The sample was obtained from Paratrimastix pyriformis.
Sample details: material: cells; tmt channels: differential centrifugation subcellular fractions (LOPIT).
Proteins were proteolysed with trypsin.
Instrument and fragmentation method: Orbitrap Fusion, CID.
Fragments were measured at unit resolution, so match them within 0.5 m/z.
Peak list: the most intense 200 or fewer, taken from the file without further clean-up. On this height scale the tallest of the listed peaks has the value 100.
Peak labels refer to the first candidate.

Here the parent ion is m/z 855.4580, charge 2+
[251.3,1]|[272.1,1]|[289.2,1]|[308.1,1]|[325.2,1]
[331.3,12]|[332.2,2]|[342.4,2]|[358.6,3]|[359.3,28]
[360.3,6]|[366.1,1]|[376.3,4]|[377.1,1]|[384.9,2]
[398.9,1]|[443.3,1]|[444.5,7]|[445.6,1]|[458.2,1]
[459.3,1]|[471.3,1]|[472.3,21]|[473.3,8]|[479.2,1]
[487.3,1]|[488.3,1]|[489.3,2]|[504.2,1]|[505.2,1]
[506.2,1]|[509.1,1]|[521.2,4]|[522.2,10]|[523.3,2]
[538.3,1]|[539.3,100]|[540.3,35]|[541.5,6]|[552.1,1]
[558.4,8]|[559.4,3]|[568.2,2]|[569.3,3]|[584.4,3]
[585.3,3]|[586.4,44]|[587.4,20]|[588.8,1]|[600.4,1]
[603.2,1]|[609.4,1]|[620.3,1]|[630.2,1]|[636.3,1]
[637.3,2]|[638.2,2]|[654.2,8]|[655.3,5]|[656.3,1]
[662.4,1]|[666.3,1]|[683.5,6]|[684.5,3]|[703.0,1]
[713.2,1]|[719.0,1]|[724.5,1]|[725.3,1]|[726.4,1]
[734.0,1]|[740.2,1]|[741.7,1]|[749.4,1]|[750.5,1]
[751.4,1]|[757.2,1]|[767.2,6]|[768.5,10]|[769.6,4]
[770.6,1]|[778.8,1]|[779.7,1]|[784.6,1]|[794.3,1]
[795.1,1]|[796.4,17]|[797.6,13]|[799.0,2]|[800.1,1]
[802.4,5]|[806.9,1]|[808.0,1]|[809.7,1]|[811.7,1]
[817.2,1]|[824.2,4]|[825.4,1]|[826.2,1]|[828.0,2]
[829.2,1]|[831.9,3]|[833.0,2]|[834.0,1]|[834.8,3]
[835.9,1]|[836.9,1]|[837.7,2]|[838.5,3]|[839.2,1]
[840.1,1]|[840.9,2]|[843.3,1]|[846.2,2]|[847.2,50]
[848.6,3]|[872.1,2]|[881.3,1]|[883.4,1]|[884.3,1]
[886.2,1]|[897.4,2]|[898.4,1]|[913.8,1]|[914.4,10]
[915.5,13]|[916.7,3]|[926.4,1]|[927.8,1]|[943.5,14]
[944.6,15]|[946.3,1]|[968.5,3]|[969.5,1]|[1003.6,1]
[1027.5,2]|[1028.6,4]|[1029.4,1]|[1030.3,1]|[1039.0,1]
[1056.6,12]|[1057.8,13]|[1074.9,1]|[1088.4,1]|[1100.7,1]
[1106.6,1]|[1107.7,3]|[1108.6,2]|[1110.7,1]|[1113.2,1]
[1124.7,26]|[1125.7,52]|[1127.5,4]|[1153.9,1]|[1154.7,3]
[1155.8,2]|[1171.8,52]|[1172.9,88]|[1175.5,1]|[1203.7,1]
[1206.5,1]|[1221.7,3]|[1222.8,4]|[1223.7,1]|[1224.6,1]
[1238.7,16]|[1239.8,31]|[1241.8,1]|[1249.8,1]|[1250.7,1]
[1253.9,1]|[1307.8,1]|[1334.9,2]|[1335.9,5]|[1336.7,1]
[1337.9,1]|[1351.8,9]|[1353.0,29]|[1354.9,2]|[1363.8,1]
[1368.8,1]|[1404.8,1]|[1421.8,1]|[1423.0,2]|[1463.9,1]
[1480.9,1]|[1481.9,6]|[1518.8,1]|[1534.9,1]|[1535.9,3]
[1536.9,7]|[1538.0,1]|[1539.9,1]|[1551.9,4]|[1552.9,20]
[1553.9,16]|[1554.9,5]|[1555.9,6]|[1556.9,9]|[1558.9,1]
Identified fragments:
mz,ion
376.3,y3 +SNR
539.3,y4 +Y
654.2,y5 +D
767.2,y6 +I
914.4,y7 +F
1124.7,y9 +PI
1238.7,y10 +N
1351.8,y11 +I
359.3,b1 +[TMT6plex]-E
472.3,b2 +I
586.4,b3 +N
683.5,b4 +P
796.4,b5 +I
943.5,b6 +F
1056.6,b7 +I
1171.8,b8 +D
1535.9,b11 +YSN
521.2,y4-18
522.2,y4-17
637.3,y5-17
1107.7,y9-17
1221.7,y10-17
569.3,b3-17
1154.7,b8-17
331.3,a1
444.5,a2
558.4,a3
768.5,a5
915.5,a6
1028.6,a7
360.3,b1 isotope
377.1,y3 isotope
473.3,b2 isotope
523.3,y4-17 isotope
540.3,y4 isotope
587.4,b3 isotope
684.5,b4 isotope
1108.6,y9-17 isotope
1155.8,b8-17 isotope
Assignment: [TMT6plex]-EINPIFIDYSNR
Posterior probability: 99%
Could also be: none
Calculated mass: 1708.8987 Da | Explained intensity: 49% | Backbone bonds with an ion: 10 of 11 | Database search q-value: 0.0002 | Source protein: Ancient ubiquitous protein 1 (PAPYR_10514, A0ABQ8U8M9) | Species: Paratrimastix pyriformis